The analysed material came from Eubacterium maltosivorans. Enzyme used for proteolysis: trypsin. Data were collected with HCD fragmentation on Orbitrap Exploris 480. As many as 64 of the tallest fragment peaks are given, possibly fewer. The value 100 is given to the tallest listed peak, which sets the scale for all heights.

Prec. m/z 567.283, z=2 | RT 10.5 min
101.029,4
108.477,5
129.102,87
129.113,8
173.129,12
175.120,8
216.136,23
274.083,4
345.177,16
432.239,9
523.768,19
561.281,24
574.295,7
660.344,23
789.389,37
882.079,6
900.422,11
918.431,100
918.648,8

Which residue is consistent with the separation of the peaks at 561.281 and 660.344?
The interval measures 99.063 and matches valine (V), residue mass 99.068.

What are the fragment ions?
y7 (918.431) | y6 (789.389) | y4 (561.281) | y5 (660.344) | b2 (216.136) | y8^2 (523.768) | b3 (345.177) | y7-H2O (900.422) | y3 (432.239) | immonium R (129.113) | y1 (175.120)

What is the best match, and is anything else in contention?
SKEEVEAWR - 0.99

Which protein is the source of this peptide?
Thiamine pyrophosphate-dependent dehydrogenase E1 component subunit alpha (CPZ25_008600, A0A4V1GLY3), residues 254 to 262.